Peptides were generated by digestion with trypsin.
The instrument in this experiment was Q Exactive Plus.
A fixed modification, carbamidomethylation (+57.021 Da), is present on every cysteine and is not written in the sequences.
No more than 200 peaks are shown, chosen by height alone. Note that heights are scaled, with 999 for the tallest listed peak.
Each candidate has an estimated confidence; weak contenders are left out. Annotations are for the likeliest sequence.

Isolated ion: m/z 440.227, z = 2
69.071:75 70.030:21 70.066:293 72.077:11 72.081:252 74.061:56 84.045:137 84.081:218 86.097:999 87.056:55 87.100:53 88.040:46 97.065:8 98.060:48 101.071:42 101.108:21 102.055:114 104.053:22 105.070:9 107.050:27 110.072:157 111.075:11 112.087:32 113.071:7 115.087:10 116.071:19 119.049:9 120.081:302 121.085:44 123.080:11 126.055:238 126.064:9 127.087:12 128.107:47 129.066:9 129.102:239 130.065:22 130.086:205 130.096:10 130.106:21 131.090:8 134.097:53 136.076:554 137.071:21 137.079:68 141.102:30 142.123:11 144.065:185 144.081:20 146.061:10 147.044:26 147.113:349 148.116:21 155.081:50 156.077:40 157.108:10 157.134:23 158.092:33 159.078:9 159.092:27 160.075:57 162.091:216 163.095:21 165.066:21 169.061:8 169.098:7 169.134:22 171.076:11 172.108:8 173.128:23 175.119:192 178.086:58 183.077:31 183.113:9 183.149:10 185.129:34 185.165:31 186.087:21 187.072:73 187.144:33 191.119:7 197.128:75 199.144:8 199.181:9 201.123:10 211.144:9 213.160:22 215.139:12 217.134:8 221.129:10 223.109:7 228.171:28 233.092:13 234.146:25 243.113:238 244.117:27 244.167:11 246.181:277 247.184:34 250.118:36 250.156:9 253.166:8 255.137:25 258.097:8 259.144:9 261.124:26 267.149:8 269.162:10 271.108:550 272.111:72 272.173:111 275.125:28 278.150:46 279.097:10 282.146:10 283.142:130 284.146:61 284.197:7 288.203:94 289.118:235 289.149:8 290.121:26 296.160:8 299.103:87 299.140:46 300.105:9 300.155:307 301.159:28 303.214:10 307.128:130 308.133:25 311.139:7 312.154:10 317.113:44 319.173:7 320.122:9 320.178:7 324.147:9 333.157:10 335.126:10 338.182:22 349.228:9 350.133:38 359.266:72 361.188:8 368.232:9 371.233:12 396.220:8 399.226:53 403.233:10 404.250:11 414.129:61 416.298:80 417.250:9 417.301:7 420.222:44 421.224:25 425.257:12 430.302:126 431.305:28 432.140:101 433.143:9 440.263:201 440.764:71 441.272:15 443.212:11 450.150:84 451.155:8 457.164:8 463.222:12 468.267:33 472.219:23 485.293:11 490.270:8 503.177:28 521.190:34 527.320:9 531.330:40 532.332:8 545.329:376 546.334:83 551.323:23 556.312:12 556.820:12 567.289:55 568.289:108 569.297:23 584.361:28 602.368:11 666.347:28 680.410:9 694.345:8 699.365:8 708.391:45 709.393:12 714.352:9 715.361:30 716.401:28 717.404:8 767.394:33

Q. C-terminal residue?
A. K (lysine).

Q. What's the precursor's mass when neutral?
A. Neutral mass = 2 × (m/z − 1.00728) = 878.439 Da.

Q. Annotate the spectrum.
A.
72.081: imm. V
84.045: imm. E-H2O
84.081: imm. K-NH3
86.097: imm. L/I
87.100: imm. L/I iso1
88.040: imm. D
101.108: imm. K
102.055: imm. E
129.102: y1-H2O
130.086: y1-NH3
131.090: y1-NH3 iso1
136.076: imm. Y
137.079: imm. Y iso1
144.065: a1
147.113: y1
148.116: y1 iso1
228.171: y2-H2O
246.181: y2
247.184: y2 iso1
284.197: internal ALV
300.155: internal DAL
301.159: internal DAL iso1
307.128: a2
308.133: a2 iso1
317.113: b2-H2O
335.126: b2
350.133: internal YDA
359.266: y3
399.226: internal DALV
430.302: y4
431.305: y4 iso1
432.140: b3-H2O
433.143: b3-H2O iso1
450.150: b3
451.155: b3 iso1
463.222: internal YDAL
503.177: b4-H2O
521.190: b4
527.320: y5-H2O
545.329: y5
546.334: y5 iso1
708.391: y6
709.393: y6 iso1

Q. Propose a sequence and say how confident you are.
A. [Acetyl]-EYDALVK (confidence 0.85); else another sequence or form (confidence 0.15)

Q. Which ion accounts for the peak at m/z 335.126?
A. m/z 335.126 = b2; the first 2 residues (EY), charge 1+.

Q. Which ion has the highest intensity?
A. The signal at m/z 86.097 corresponds to imm. L/I, namely the immonium ion of leucine or isoleucine.

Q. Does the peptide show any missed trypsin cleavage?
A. Missed sites: 0.